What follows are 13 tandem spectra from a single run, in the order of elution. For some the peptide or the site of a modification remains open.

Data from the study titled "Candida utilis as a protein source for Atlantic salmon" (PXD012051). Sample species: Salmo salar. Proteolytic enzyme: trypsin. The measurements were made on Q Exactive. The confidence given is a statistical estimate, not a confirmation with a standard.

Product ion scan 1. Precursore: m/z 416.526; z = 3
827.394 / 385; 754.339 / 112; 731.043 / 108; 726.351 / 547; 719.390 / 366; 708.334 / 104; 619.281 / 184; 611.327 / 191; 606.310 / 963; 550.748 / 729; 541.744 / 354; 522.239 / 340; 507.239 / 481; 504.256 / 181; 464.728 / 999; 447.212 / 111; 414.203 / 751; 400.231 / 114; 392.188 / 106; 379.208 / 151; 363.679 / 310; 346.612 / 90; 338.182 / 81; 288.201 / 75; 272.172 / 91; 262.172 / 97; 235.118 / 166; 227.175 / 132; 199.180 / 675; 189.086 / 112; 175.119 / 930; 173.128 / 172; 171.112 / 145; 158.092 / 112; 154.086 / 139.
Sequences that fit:
1. FGDTTDH[+57.0215]IER [70%]
Measured neutral mass: 1246.556 Da
Explained peaks: y1-NH3 158.092; y1 175.119; y5 2+ 363.679; y6 2+ 414.203; y7 2+ 464.728; y8 2+ 522.239; y9-H2O 2+ 541.744; y9 2+ 550.748; y4 611.327; y5-H2O 708.334; y5 726.351; y6 827.394

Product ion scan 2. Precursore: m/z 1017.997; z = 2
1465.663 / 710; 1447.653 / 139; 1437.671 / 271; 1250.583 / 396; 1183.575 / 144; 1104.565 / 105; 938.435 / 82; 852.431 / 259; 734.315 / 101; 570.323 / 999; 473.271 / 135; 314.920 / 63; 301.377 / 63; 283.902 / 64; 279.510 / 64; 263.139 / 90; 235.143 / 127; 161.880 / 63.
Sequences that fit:
1. YVFQASRPGEDAGSPPQTK [90%]
Molecular formula: C89H135N25O30 | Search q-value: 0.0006 | Measured neutral mass: 2033.979 Da
Explained peaks: a2 235.143; b2 263.139; y4 473.271; y5 570.323; b7 852.431; y12 1183.575; b11 1250.583; a14 1437.671; b14-H2O 1447.653; b14 1465.663

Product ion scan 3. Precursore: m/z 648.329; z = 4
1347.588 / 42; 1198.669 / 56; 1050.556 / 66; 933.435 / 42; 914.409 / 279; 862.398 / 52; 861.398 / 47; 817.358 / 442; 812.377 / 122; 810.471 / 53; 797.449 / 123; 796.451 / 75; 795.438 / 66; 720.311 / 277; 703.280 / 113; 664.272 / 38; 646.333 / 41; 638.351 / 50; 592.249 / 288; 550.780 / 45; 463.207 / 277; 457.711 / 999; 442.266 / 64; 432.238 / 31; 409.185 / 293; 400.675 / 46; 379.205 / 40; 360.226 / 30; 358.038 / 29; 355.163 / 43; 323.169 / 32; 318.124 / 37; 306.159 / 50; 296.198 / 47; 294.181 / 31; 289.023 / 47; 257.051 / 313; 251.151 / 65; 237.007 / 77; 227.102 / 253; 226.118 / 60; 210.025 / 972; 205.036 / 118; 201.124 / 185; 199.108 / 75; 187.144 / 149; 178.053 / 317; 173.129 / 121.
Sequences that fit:
1. VTIQTELHQPSTLPEPPQEGAC[+57.0215]R isolated at M+2 [90%]
Molecular formula: C110H178N32O38S | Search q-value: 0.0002 | Protein: Fibronectin (LOC106593628, A0ABM3D587) | Organism: Salmo salar | Measured neutral mass: 2589.287 Da (M+2 peak)
Explained peaks: a2 173.129; internal-PE-CO 199.108; b2 201.124; internal-QP 226.118; internal-PE 227.102; internal-LH 251.151; b3-H2O 296.198; y2-NH3 318.124; internal-PPQ 323.169; internal-PQE 355.163; y7-NH3 2+ 400.675; y7 2+ 409.185; b4 442.266; y8 2+ 457.711; y4 463.207; y5 592.249; y6-NH3 703.280; y6 720.311; y7 817.358; y8 914.409; b9 1050.556

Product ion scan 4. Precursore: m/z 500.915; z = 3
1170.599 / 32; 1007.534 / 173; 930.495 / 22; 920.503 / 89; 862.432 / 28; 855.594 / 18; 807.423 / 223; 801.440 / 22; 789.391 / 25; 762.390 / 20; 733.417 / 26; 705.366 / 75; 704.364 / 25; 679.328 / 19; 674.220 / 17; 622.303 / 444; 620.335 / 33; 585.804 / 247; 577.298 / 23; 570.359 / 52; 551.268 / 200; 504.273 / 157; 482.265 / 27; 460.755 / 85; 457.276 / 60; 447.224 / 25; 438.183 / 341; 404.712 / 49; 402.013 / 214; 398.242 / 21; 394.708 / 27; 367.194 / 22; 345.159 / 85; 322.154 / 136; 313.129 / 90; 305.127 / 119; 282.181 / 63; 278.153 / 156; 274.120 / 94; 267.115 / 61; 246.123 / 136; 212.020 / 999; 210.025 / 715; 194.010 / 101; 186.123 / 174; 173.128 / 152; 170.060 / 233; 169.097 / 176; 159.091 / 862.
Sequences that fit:
1. GSWYSLK[+57.0215]AIC[+57.0215]MK [75%]
Measured neutral mass: 1499.723 Da
Explained peaks: imm W 159.091; internal-SW-CO 246.123; internal-SW 274.120; y2 278.153; b3-H2O 313.129; internal-AIC[+57.0215] 345.159; y3 438.183; internal-SLK[+57.0215]A 457.276; y7 2+ 460.755; y8 2+ 504.273; y4 551.268; y9 2+ 585.804; y5 622.303; y6 807.423; y7 920.503; y8 1007.534; y9 1170.599

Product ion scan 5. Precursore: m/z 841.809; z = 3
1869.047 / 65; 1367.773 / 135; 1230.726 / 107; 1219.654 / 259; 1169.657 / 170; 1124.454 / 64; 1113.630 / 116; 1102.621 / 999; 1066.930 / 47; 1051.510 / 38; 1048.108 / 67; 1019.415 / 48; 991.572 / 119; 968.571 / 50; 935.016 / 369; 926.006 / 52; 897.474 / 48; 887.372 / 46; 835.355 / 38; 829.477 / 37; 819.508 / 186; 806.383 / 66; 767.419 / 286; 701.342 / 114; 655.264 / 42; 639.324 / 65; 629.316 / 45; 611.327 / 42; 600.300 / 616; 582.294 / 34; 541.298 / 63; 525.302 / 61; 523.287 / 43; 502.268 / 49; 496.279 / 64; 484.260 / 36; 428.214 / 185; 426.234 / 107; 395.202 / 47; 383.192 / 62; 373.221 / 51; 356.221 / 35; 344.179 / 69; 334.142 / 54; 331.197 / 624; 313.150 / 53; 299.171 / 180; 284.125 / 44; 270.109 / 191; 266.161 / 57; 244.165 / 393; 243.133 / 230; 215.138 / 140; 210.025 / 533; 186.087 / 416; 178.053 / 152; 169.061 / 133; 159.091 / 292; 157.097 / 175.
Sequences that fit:
1. GQIEIIPFKEHKPADFVTVVVR isolated at M+1 [90%]
Molecular formula: C118H188N30O31 | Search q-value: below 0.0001 | Protein: Complement C4 (LOC106612870, A0A1S3T028) | Organism: Salmo salar | Measured neutral mass: 2522.405 Da (M+1 peak)
Explained peaks: b2-NH3 169.061; b2 186.087; internal-PAD 284.125; b3 299.171; internal-ADF 334.142; internal-IEI 356.221; internal-PFK 373.221; internal-KEH 395.202; b4 428.214; internal-PFKE 502.268; b5-H2O 523.287; b5 541.298; internal-PFKEH 639.324; internal-PFKEHK 767.419; y7 819.508; b16 2+ 926.006; y16 2+ 935.016; y17 2+ 991.572; y18 2+ 1048.108; y10 1102.621; y11 1230.726; y12 1367.773; y16 1869.047

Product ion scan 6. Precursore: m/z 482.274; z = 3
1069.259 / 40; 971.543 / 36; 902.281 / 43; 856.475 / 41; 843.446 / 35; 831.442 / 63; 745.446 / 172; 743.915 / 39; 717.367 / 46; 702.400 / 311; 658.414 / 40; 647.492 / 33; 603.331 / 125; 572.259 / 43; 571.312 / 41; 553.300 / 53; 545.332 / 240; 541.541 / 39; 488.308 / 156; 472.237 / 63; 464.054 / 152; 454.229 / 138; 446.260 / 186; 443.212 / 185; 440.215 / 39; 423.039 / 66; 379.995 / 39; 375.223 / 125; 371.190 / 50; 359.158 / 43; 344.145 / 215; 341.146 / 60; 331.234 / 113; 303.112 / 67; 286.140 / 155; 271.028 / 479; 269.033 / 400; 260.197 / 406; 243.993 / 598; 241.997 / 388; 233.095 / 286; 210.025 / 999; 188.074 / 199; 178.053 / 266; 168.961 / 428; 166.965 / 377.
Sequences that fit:
1. IQETVQSLVDALK isolated at M+1 [99%]
Molecular formula: C63H110N16O22 | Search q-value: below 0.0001 | Protein: Apolipoprotein B-100 (apoba, A0A1S3SQ44) | Organism: Salmo salar | Measured neutral mass: 1443.800 Da (M+1 peak)
Explained peaks: y2 260.197; y3 331.234; b3 371.190; y4 446.260; b4-H2O 454.229; b4 472.237; y5 545.332; b5-H2O 553.300; b5 571.312; y6 658.414; y7 745.446; y8-NH3 856.475

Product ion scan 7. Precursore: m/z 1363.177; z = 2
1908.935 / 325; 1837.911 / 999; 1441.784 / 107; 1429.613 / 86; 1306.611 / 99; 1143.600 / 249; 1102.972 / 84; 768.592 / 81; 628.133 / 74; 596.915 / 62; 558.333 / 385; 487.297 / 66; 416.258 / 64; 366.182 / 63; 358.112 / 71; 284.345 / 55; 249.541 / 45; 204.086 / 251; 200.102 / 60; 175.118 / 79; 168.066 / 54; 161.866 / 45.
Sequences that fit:
1. AQTTSQSLAPYSEAFGAQLTDAAAAVR [90%]
Molecular formula: C117H185N33O42 | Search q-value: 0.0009 | Protein: Apolipoprotein A-I (APOA1, B5XBH3) | Organism: Salmo salar | Measured neutral mass: 2724.339 Da
Explained peaks: y1 175.118; b2 200.102; y4 416.258; y5 487.297; y6 558.333; y12 1143.600; y18 1837.911; y19 1908.935

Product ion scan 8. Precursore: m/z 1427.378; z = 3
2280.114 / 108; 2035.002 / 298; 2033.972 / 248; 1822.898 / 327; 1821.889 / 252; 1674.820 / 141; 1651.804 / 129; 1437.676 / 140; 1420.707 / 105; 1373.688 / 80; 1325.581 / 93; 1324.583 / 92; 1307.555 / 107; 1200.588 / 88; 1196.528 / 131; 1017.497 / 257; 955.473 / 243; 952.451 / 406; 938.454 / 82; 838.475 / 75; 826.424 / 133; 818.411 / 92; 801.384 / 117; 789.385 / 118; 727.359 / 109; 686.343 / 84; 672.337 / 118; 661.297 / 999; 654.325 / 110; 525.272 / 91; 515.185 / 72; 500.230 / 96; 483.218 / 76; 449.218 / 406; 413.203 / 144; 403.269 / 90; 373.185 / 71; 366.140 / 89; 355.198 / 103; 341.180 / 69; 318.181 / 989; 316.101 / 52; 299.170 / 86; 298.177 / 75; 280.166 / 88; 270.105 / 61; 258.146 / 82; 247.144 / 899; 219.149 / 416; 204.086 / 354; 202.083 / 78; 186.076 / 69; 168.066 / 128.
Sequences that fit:
1. VFALNSGLEPVTDSINVEIMNPDGITLLQEDYKPDNGMK isolated at M+3 [70%]
2. VFALN[+0.9840]SGLEPVTDSINVEIMNPDGITLLQEDYKPDNGMK isolated at M+2 [15%]
Either deamidation, or the instrument picked a heavier isotope.
Protein: LOW QUALITY PROTEIN: complement C3 (LOC106586139, A0A1S3PMF1) | Organism: Salmo salar | Measured neutral mass: 4279.112 Da (M+3 peak)
Explained peaks under the best match: internal-NS 202.083; a2 219.149; b2 247.144; internal-SGL 258.146; internal-PVT-H2O 280.166; internal-PVT 298.177; internal-ALN 299.170; b3 318.181; internal-KPD 341.180; internal-PVTD 413.203; y4 449.218; y6 661.297; b7-NH3 672.337; y7 789.385; y8 952.451; y18 2+ 1017.497; y10 1196.528; y11-NH3 1307.555; y11 1324.583; y11 iso1 1325.581; p-NH3 3+ 1420.707; y12 1437.676; y14 1651.804; y16 1821.889; y16 iso1 1822.898; y18 2033.972

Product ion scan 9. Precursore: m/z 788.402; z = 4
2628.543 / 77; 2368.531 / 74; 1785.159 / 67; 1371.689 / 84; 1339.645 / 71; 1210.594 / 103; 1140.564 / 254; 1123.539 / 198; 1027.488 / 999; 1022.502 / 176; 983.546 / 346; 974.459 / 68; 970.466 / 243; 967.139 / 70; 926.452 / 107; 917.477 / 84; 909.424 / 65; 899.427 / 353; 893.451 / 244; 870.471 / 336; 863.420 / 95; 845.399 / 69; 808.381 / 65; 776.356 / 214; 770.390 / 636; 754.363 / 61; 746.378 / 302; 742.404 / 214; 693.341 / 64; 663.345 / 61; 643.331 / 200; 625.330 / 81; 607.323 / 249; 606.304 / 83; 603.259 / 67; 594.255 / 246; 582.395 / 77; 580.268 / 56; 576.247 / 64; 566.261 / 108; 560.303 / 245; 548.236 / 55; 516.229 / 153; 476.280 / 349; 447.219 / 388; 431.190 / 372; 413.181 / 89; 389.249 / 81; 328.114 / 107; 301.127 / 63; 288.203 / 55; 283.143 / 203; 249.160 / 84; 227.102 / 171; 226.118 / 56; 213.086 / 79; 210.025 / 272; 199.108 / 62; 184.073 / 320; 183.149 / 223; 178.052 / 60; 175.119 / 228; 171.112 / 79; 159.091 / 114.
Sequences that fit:
1. DSAQKLVQLPTTTDSFLYLGAEYMSTIR isolated at M+2 [99%]
Molecular formula: C140H222N34O46S | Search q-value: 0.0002 | Measured neutral mass: 3149.579 Da (M+2 peak)
Explained peaks: internal-LG 171.112; y1 175.119; internal-PT 199.108; y2 288.203; y3 389.249; y4 476.280; internal-PTTTD 516.229; internal-PTTTDS 603.259; y5 607.323; b6-H2O 625.330; b6 643.331; b7 742.404; y6 770.390; b8 870.471; y7 899.427; y8 970.466; b9 983.546; y9 1027.488; y10-NH3 1123.539; y10 1140.564; b25-H2O 2+ 1371.689

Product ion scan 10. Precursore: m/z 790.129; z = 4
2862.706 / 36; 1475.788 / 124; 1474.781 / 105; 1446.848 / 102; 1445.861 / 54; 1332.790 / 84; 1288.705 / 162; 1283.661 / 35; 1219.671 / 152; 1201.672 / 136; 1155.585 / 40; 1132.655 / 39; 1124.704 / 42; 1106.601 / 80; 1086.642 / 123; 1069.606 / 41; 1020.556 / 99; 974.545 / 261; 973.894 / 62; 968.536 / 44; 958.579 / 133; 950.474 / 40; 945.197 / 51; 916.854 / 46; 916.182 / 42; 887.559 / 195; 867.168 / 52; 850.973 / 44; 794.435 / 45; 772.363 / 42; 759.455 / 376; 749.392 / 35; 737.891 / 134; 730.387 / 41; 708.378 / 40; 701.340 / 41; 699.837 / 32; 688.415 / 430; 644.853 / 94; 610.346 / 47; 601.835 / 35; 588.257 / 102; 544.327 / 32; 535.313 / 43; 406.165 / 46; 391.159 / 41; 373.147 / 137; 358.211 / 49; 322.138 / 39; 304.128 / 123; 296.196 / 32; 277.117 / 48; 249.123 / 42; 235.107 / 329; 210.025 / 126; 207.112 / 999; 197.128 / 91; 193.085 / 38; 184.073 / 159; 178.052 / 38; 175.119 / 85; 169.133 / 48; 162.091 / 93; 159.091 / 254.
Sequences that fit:
1. FEEMSIVPVVYNYWDQAAQIALHM[+15.9949]ER isolated at M+2 [75%]
2. FEEMSIVPVVYN[+0.9840]YWDQAAQIALHM[+15.9949]ER isolated at M+1 [10%]
Either deamidation, or the instrument picked a heavier isotope.
Protein: Complement C4 (LOC106573398, A0ABM3EVL7) | Organism: Salmo salar | Measured neutral mass: 3156.487 Da (M+2 peak)
Explained peaks under the best match: imm W 159.091; y1 175.119; a2 249.123; b2 277.117; b3 406.165; y4 588.257; y12 2+ 699.837; y5 701.340; y6-CH4SO 708.378; y6 772.363; y9-CH4SO 1020.556; y10 1155.585; y11 1283.661

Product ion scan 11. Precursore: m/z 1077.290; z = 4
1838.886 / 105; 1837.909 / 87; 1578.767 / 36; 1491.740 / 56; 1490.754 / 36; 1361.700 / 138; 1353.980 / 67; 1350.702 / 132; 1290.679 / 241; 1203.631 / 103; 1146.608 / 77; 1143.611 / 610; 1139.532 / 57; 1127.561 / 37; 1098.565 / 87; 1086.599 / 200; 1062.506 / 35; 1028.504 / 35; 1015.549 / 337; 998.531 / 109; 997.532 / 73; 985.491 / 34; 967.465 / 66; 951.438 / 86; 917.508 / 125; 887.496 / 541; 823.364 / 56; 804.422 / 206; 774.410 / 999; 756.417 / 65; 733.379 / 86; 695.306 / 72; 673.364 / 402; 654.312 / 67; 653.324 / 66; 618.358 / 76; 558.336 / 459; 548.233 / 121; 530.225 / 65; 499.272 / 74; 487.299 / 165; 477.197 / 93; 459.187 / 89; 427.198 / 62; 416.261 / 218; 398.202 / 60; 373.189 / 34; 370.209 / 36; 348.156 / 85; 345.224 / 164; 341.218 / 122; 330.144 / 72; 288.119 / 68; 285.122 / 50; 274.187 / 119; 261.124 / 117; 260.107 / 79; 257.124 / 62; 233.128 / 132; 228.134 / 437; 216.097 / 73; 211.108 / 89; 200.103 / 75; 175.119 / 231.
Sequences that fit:
1. MQLSQSLDNLQQFADSTSKSLAPYTTVFGTQLADATATVR isolated at M+1 [75%]
2. MQLSQSLDN[+0.9840]LQQFADSTSKSLAPYTTVFGTQLADATATVR [5%]
Either deamidation, or the instrument picked a heavier isotope.
Measured neutral mass: 4305.131 Da (M+1 peak)
Explained peaks under the best match: y1 175.119; b2 260.107; y2 274.187; b3 373.189; y6 618.358; y7 733.379; y8 804.422; y9 917.508; y11 1146.608; y12 1203.631; y13 1350.702

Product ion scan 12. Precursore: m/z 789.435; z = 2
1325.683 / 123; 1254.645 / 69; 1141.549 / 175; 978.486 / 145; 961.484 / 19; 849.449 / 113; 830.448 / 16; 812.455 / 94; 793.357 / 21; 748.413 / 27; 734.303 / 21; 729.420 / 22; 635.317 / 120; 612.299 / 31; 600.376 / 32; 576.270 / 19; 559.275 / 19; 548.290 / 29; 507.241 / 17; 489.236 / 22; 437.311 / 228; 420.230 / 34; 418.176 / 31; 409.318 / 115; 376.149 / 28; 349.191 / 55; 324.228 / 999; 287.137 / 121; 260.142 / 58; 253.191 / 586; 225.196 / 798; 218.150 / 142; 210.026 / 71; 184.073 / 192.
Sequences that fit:
1. [+26.0157]-LLALYETISQAMKA [85%]
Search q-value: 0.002 | Measured neutral mass: 1576.855 Da
Explained peaks: y2 218.150; a2 225.196; b2 253.191; internal-MK 260.142; internal-SQA 287.137; b3 324.228; y3 349.191; a4 409.318; internal-SQAM 418.176; y4 420.230; b4 437.311; internal-LYET 507.241; y5 548.290; b5 600.376; y6 635.317; b6 729.420; y7 748.413; b7-H2O 812.455; y8 849.449; y9 978.486; y10 1141.549; y11 1254.645; y12 1325.683

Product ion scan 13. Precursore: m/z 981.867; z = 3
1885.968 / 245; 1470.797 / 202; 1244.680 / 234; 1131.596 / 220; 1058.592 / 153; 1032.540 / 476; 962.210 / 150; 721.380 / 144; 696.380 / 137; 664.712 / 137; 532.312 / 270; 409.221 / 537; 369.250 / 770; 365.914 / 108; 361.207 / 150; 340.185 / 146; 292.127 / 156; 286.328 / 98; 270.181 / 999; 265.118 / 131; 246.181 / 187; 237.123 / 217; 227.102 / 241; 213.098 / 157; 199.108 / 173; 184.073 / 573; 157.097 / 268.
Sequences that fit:
1. [+43.0058]-LLVYYILHGEKTPELVADSVWIDVK [40%]
Measured neutral mass: 2942.579 Da
Explained peaks: b1 157.097; internal-TP 199.108; internal-PE 227.102; y2 246.181; b2 270.181; internal-PEL 340.185; y3 361.207; b3 369.250; b4 532.312; y9 1032.540; b8 1058.592; y10 1131.596; b10 1244.680; y13 1470.797; y17 1885.968